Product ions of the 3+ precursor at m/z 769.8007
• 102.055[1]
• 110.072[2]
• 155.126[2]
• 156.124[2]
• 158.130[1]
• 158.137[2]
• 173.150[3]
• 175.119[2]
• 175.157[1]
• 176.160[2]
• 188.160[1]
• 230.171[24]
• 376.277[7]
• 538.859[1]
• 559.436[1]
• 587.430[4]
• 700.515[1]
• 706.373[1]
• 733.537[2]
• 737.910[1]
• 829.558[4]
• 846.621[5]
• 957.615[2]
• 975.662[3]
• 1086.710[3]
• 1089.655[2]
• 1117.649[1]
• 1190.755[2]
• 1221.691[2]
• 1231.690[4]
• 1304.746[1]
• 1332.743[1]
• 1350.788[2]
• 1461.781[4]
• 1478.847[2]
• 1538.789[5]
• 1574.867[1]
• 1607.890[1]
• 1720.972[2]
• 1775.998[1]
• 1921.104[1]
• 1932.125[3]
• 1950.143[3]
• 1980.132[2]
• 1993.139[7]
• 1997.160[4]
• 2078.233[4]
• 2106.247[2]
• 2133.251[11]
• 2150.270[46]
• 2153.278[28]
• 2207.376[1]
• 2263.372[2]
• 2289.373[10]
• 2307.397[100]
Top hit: [TMT6plex]-K[TMT6plex]LEQC[Carbamidomethyl]NTELK[TMT6plex]K[TMT6plex]
Reliability: very strong, 99%
Runners-up: none found
Chemical formula: C90[13C]16H183N21[15N]4O28S
Mass error: -0.0 ppm
Share of listed intensity explained: 54%
Bond coverage: 10 of 10
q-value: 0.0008
Source protein: Structural maintenance of chromosomes protein 3 (SMC3, Q9UQE7)
Organism: Homo sapiens
Neutral mass: 2306.380 Da
Assignments: 102.06 is imm. E; 230.17 is cleaved tag; 376.28 is y1; 538.86 is y5++; 559.44 is a1; 587.43 is b1; 700.52 is b2; 733.54 is y2; 829.56 is b3; 846.62 is y3; 957.62 is b4; 975.66 is y4; 1089.66 is a5; 1117.65 is b5; 1190.76 is y6; 1231.69 is b6; 1304.75 is a7; 1332.74 is b7; 1350.79 is y7; 1461.78 is b8; 1478.85 is y8; 1574.87 is b9; 1607.89 is y9; 1720.97 is y10; 1932.13 is b10; 2307.40 is precursor

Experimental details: Organism: Homo sapiens. Protein digestion was performed with trypsin. Instrument of acquisition: Q Exactive HF-X. Peaks come from MaxQuant's processed lists, in which most multiply charged fragments are given as 1+.